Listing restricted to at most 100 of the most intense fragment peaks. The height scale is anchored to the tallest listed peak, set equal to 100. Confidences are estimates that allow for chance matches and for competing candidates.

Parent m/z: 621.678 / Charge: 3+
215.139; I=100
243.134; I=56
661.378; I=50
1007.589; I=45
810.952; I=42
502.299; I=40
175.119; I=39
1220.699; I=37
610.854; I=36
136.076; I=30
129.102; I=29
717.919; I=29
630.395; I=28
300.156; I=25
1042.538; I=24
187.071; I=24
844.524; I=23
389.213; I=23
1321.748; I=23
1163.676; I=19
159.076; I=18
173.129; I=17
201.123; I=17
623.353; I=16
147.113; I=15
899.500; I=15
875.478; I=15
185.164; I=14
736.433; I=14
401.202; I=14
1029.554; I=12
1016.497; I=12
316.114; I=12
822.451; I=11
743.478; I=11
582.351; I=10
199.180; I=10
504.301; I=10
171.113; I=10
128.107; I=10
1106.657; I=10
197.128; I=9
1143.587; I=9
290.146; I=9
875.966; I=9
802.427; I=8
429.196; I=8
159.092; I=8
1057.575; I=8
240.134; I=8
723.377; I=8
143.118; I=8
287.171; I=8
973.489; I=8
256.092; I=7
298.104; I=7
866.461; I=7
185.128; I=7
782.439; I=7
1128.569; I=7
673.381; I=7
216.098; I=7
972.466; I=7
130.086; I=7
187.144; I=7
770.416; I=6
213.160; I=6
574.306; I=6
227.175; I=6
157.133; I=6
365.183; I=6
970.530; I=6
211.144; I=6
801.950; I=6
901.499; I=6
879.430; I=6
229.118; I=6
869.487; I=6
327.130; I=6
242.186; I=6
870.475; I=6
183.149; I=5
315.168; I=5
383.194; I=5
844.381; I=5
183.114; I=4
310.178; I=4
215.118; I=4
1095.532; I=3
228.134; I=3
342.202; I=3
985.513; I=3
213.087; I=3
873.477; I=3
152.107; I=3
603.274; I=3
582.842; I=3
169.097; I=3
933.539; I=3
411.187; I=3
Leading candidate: LEGELTGGVYTLKLVDR (99%)
PTMs: none; Molecular formula: C83H139N21O27; Explained intensity: 63%; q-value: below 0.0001; Measured neutral mass: 1862.012 Da; Residues whose order the peaks leave open: none
Peak identities:
- 136.076: imm. Y
- 159.076: int. TG
- 175.119: y(1)
- 185.164: int. LV-CO
- 187.071: int. EG
- 213.160: int. LV
- 215.139: a(2)
- 216.098: int. TGG
- 242.186: int. LK
- 243.134: b(2)
- 290.146: y(2)
- 298.104: int. EGE-H2O
- 300.156: b(3)
- 315.168: int. TGGV
- 316.114: int. EGE
- 389.213: y(3)
- 401.202: a(4)
- 411.187: b(4)-H2O
- 429.196: b(4)
- 502.299: y(4)
- 504.301: y(8)++
- 610.854: y(11)++
- 630.395: y(5)
- 661.378: y(12)++
- 717.919: y(13)++
- 743.478: y(6)
- 782.439: y(14)++
- 801.950: y(15)-H2O++
- 810.952: y(15)++
- 844.524: y(7)
- 866.461: y(16)-H2O++
- 875.478: y(16)++
- 1007.589: y(8)
- 1106.657: y(9)
- 1163.676: y(10)
- 1220.699: y(11)
- 1321.748: y(12)

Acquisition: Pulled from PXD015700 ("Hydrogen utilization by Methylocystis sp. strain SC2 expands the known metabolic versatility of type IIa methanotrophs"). The material is from Methylocystis hydrogenophila. Sample conditions: strain: SC2; material: cells. Proteolysis was carried out with trypsin. Which instrument? Q Exactive.